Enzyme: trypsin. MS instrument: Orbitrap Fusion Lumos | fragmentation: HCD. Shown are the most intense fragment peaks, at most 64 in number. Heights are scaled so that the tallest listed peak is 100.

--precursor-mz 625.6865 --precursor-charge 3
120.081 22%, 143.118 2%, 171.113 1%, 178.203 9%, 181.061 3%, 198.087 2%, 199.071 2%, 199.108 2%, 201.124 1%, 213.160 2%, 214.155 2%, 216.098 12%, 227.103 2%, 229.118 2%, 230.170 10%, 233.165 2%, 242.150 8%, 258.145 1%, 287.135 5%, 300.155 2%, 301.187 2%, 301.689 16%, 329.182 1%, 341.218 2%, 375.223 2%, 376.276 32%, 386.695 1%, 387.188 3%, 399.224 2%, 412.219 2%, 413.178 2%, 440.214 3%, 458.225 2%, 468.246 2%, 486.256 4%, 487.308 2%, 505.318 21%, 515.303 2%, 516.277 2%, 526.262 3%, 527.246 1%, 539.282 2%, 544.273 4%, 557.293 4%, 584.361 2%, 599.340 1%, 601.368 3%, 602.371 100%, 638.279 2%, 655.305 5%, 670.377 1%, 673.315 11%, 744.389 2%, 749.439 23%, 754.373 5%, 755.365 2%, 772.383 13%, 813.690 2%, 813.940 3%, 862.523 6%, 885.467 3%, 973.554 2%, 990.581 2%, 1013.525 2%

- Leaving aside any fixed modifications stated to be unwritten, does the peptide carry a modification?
  Yes, the peptide carries a TMT 6/10/11-plex tag on K15.

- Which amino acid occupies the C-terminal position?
  K, lysine.

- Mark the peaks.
  y1 +K(+229.16) (376.276); y2 +E (505.318); y3 +P (602.371); y3²⁺ (301.689); y4 +F (749.439); y4²⁺ (375.223); y5 +L (862.523); y6 +Q (990.581); b2 +SQ (216.098); b3 +A (287.135); b6 +SGI (544.273); b7 +E (673.315); b8 +V (772.383); b9 +I (885.467); b10 +Q (1013.525); y2-H2O (487.308); y3-H2O (584.361); y6-NH3 (973.554); b2-H2O (198.087); b2-NH3 (199.071); b5-H2O (413.178); b6-H2O (526.262); b6-NH3 (527.246); b7-H2O (655.305); b8-H2O (754.373); a6 (516.277); a8 (744.389); int. GI-CO (143.118); int. GI (171.113); int. PE-CO (199.108); int. EV-CO (201.124); int. VI (213.160); int. IQ-CO (214.155); int. PE (227.103); int. EV (229.118); int. IQ (242.150); int. SGI (258.145); int. GIE (300.155); int. ASGI (329.182); int. VIQ (341.218); int. SGIE (387.188); int. GIEV (399.224); immonium F (120.081); whole tag (230.170)

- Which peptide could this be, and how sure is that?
  * SQASGIEVIQLFPEK(+229.16), high, 99%